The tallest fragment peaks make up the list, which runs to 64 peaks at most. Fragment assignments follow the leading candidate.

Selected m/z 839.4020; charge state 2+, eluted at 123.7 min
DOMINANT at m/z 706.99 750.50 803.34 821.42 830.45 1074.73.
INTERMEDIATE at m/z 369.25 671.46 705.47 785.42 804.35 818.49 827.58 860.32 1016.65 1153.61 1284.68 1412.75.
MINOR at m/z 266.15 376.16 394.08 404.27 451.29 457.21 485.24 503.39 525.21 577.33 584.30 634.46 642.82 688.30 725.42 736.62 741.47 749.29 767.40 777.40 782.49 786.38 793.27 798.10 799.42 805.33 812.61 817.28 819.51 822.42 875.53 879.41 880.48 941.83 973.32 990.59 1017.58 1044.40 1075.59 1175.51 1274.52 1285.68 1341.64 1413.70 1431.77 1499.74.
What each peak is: [(803.34, "y7"), (830.45, "parent-18^2"), (1412.75, "b11"), (818.49, "b5"), (1284.68, "b9"), (1153.61, "b8"), (860.32, "y8"), (705.47, "b4"), (804.35, "y7 isotope"), (990.59, "b7"), (266.15, "y2"), (634.46, "b3"), (1413.70, "b11 isotope"), (973.32, "y9"), (525.21, "y5"), (1044.40, "y10"), (1499.74, "b12"), (1274.52, "y12"), (1285.68, "b9 isotope"), (819.51, "b5 isotope"), (688.30, "y6"), (394.08, "y4"), (485.24, "b2-18"), (404.27, "b1"), (1175.51, "y11"), (503.39, "b2"), (1341.64, "b10"), (875.53, "b6"), (376.16, "y4-18")]
First choice: (tmtpro)-VVMALGDYMGASC(cam) (99%)
Modified residues: a TMTpro tag on the N-terminus and carbamidomethylation on C13; Chemical formula: C65[13C]7H117N15[15N]2O22S3; Theoretical neutral mass: 1676.7897 Da; Mass error: -0.1 ppm; Matched intensity: 41%; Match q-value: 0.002; Measured neutral mass: 1676.789 Da; Specificity: one end was not made by the enzyme; Stretches of unproven order: none

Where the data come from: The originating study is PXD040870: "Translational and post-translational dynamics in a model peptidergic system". Organism: Rattus norvegicus. Recorded for this sample: strain: Sprague Dawley; material: supraoptic nucleus (neuronal cell bodies); group: treatments mixed within TMT plex: control and 48 h water deprivation; fraction: 13. Enzymatic digestion was performed using trypsin. Acquired on Orbitrap Fusion Lumos with CID. Expect fragment mass errors of up to 0.5 m/z.